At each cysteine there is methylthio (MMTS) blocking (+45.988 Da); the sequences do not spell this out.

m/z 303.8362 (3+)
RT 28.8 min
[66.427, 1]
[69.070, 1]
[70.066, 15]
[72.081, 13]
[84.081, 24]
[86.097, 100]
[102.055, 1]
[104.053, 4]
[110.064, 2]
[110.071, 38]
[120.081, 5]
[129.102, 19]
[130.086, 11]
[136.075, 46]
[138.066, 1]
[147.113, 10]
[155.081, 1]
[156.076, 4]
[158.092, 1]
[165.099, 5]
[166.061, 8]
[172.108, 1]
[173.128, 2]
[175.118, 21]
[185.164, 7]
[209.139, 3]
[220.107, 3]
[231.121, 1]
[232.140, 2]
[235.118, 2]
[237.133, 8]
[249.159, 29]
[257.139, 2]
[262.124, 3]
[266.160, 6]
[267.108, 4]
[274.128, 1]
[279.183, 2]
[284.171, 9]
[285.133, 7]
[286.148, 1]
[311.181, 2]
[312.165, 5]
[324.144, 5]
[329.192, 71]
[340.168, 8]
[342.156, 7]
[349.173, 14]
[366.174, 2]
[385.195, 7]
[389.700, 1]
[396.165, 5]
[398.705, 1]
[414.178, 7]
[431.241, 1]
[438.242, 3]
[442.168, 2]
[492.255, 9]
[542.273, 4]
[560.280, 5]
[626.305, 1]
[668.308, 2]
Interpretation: LVHEFHK
How sure: 0.99
Modified residues: none
Chemical formula: C43H64N12O10
Precursor mass error: -0.1 ppm
Matched intensity: 49%
Bonds covered: 6 of 6
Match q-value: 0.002
Protein: DNA-directed RNA polymerase I subunit RPA190 (RPA190, P10964)
Position in protein: 219-225
Organism: Saccharomyces cerevisiae
Order not shown by the fragments: none
Peak identities:
V immonium	72.081
K-NH3 immonium	84.081
L/I immonium	86.097
E immonium	102.055
H immonium	110.071
F immonium	120.081
y1-H2O	129.102
y1-NH3	130.086
y1	147.113
a2	185.164
y2-H2O	266.160
y2	284.171
y5-H2O^2	340.168
y5^2	349.173
internal VHE	366.174
y6-H2O^2	389.700
internal HEF-H2O	396.165
y6^2	398.705
internal HEF	414.178
y3	431.241
y4-H2O	542.273
y4	560.280

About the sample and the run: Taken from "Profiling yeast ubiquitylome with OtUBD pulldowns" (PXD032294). Material from Saccharomyces cerevisiae was analysed. The sample: material: whole cell lysate, affinity pulldown eluate; medium: YPD; time: mid-exponential phase. Peptides were generated by digestion with trypsin. Instrument used: Q Exactive.